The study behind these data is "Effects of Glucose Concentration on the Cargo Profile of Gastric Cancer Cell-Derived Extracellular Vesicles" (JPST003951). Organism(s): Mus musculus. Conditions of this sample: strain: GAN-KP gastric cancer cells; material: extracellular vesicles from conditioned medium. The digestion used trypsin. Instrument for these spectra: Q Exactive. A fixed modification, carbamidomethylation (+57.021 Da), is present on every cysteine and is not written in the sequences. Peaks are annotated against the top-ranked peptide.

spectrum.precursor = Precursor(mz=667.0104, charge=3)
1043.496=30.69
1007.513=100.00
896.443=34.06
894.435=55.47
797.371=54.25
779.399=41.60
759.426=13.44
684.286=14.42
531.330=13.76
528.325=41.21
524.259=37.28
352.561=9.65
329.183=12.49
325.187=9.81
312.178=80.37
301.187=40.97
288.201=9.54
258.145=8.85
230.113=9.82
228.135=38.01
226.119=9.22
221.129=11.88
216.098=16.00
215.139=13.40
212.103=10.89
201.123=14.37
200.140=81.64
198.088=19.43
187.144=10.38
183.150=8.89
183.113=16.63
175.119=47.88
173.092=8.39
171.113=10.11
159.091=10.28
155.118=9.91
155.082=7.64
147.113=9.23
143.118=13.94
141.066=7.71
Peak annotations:
  175.119 y1
  183.113 int. SI-H2O
  187.144 int. LT-CO
  200.140 a2
  201.123 int. SI
  212.103 int. TQ-H2O
  215.139 int. LT
  228.135 b2
  230.113 int. TQ
  258.145 int. GSI
  312.178 y2
  524.259 y4
  684.286 y5
  797.371 y6
  896.443 y7
Putative peptide: NLLTQEGSIFVLCPDHR
Probability: 99%
Calculated monoisotopic mass: 1997.9993 Da
Mass error: +5.0 ppm
Bonds covered: 7 of 16
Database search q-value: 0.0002
From protein: SH3 domain and tetratricopeptide repeats 1 (Sh3tc1, G3X9F6)
Protein's organism: Mus musculus